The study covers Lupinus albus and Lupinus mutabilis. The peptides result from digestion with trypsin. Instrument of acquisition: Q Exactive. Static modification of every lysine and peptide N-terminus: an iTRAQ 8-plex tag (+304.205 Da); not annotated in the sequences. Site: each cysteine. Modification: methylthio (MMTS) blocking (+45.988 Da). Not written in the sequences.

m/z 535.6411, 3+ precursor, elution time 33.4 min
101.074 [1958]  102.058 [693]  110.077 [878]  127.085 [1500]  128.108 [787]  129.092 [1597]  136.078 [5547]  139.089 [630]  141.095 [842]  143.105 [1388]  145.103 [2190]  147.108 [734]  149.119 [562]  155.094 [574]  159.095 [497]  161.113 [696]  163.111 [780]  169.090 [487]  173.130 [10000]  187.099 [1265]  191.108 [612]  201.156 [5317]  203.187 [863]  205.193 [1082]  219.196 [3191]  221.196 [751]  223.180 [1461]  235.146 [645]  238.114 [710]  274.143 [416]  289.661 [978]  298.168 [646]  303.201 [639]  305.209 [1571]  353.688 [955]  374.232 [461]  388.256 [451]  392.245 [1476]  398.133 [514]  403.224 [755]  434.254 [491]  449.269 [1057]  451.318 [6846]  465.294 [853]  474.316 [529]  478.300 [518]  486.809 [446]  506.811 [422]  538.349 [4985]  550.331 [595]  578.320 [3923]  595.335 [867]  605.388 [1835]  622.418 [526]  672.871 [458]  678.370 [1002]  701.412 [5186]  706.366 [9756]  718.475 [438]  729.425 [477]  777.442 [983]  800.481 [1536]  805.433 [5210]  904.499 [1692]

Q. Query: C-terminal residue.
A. It is lysine (K).

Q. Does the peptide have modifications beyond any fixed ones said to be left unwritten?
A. No, there is none to report.

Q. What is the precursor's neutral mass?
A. 1603.901 Da, the result of (m/z minus 1.00728) times 3.

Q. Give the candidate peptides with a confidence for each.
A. SGEQVVYSK
Estimated probability: 99%

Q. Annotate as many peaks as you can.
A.
392.245 → b1
449.269 → b2
451.318 → y1
538.349 → y2
678.370 → a4
701.412 → y3
706.366 → b4
777.442 → a5
800.481 → y4
805.433 → b5
904.499 → b6

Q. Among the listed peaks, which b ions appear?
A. b1, b2, b4, b5 and b6.

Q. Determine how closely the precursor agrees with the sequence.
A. -1.0 ppm, based on a calculated m/z of 535.6416.